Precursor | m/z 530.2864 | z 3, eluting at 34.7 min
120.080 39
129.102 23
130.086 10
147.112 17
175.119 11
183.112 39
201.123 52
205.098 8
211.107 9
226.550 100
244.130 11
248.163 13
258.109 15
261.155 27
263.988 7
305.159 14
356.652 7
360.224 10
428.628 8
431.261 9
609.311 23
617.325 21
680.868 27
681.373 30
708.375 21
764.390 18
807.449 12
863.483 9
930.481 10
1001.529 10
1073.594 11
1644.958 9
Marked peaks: 147.112 (y1), 261.155 (y2), 360.224 (y3), 431.261 (y4), 617.325 (y6), 764.390 (y7), 680.868 (y13^2+), 129.102 (y1-18), 130.086 (y1-17), 244.130 (y2-17), 211.107 (b2-18), 609.311 (b6-18), 305.159 (b6-18^2+), 708.375 (b7-18), 807.449 (b8-18), 201.123 (a2), 205.098 (FG internal), 258.109 (GEA internal), 120.080 (imm(F)), 681.373 (y13^2+ isotope)
Best match: EVGANRVVFGEAVNK (prob. 0.99)
Formula: C69H113N21O22 | Calculated monoisotopic mass: 1587.8369 Da | Mass error: +0.3 ppm | Intensity explained: 63% | Backbone bonds with an ion: 7 of 14 | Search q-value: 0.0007 | Order not fixed by the main ion series: E1-V2, G3-V8, G10-E11

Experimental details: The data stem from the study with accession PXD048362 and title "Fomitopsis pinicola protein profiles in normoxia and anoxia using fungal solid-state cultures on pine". Organism: Fomitopsis pinicola. Protease: trypsin. The instrument in this experiment was Orbitrap Exploris 480.